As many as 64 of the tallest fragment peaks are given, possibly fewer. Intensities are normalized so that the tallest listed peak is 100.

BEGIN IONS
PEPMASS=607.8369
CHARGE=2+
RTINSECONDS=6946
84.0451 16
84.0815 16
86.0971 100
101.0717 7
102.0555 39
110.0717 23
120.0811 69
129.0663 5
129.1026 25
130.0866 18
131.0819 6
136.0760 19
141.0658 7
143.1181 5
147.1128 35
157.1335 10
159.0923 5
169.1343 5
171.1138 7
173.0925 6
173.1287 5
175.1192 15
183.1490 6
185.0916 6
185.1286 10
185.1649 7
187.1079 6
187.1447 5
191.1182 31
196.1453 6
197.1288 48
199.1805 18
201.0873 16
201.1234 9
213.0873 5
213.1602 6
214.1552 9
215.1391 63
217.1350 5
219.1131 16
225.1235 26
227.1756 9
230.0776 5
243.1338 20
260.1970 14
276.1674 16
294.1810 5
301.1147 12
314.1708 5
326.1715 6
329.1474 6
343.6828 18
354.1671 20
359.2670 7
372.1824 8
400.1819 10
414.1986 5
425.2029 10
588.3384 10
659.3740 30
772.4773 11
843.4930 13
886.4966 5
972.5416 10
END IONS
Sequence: ELEALANDVLK
Estimated probability: 99%
Mods: none; Error: +3.1 ppm; Intensity explained: 58%; Bonds covered: 7 of 10; Source protein: Cullin-associated NEDD8-dissociated protein 1 (cand-1, G5ED41); Species: Caenorhabditis elegans; Observed mass: 1213.659 Da
What each peak is:
147.1128	y1+ +K
260.1970	y2+ +L
359.2670	y3+ +V
588.3384	y5+ +ND
659.3740	y6+ +A
843.4930	y8+ +AL
972.5416	y9+ +E
243.1338	b2+ +EL
372.1824	b3+ +E
129.1026	y1-H2O+
130.0866	y1-NH3+
225.1235	b2-H2O+
354.1671	b3-H2O+
425.2029	b4-H2O+
102.0555	a1+
215.1391	a2+
157.1335	AL-CO internal
173.0925	EA-CO internal
185.1286	AL internal
185.1649	VL-CO internal
201.0873	EA internal
213.1602	VL internal
230.0776	ND internal
301.1147	AND internal
314.1708	LEA internal
329.1474	NDV internal
400.1819	ANDV internal
414.1986	LAND internal
84.0451	imm(E-H2O)
84.0815	imm(K-NH3)
86.0971	imm(L/I)

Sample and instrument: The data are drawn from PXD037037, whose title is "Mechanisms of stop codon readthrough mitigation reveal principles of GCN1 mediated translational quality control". The study's record names Caenorhabditis elegans and Homo sapiens. The enzyme used for digestion was trypsin. Peptides were fragmented with HCD and the spectra were recorded on Q Exactive HF.